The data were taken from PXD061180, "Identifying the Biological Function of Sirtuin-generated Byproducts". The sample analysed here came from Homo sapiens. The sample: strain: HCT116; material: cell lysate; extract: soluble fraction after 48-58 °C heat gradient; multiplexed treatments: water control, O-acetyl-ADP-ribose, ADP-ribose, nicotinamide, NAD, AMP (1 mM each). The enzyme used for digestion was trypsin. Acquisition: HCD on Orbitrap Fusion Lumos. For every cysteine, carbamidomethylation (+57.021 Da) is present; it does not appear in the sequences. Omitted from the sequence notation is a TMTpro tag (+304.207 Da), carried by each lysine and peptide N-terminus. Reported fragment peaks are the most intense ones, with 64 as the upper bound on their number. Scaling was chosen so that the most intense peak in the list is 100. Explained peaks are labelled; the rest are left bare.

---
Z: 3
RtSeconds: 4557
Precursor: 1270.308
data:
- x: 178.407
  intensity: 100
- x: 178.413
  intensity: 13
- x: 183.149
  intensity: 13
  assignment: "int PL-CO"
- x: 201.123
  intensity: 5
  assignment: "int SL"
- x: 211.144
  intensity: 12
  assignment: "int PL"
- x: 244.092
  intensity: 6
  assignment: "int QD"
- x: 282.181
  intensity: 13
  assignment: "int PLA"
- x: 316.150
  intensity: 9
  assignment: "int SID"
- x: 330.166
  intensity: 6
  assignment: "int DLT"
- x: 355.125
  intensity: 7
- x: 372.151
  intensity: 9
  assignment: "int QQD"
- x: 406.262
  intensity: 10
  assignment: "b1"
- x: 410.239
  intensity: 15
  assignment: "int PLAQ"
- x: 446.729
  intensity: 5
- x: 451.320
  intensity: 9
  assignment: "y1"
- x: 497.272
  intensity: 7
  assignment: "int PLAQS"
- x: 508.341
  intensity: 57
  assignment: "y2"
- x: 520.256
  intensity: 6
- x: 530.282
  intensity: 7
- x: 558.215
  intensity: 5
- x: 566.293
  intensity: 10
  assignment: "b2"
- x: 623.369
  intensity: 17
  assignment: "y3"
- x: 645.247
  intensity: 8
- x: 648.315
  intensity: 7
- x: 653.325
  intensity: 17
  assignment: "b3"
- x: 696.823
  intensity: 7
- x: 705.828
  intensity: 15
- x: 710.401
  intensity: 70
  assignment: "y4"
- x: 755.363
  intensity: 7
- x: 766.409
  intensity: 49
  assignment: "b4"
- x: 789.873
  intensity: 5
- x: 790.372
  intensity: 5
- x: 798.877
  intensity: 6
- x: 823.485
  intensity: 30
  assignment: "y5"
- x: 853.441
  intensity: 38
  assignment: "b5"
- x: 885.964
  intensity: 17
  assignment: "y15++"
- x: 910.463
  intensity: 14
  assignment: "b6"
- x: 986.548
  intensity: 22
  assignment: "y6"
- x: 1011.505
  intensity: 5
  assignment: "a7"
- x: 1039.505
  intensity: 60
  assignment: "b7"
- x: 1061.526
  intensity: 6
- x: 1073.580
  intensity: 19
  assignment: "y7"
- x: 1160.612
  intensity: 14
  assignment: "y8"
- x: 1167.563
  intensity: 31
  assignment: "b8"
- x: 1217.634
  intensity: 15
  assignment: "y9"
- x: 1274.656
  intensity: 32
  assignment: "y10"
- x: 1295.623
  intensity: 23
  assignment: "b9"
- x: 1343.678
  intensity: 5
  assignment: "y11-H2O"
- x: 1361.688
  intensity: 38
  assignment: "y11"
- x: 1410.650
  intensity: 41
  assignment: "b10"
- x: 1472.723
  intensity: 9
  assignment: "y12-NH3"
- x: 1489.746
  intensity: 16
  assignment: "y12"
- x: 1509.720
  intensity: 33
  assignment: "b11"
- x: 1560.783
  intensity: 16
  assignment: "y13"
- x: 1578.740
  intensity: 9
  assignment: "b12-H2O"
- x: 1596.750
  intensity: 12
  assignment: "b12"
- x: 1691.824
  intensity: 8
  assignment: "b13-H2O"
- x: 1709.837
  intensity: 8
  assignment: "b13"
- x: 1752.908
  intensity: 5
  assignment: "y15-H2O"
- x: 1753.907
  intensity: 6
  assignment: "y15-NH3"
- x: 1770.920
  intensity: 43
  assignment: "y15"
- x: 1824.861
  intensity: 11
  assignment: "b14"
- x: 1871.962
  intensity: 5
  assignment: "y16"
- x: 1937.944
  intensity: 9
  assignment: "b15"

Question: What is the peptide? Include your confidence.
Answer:
* TCSLSGEQQDVSIDLTPLAQSGGSSYISDGK [0.99]

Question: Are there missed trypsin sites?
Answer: No missed cleavages.

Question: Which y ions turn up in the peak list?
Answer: y1, y2, y3, y4, y5, y6, y7, y8, y9, y10, y11, y12, y13, y15 and y16.

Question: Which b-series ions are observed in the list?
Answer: b1, b2, b3, b4, b5, b6, b7, b8, b9, b10, b11, b12, b13, b14 and b15.

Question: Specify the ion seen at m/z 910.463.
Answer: The peak at m/z 910.463 is assigned to b6, which represents the first 6 residues (TCSLSG), charge 1+.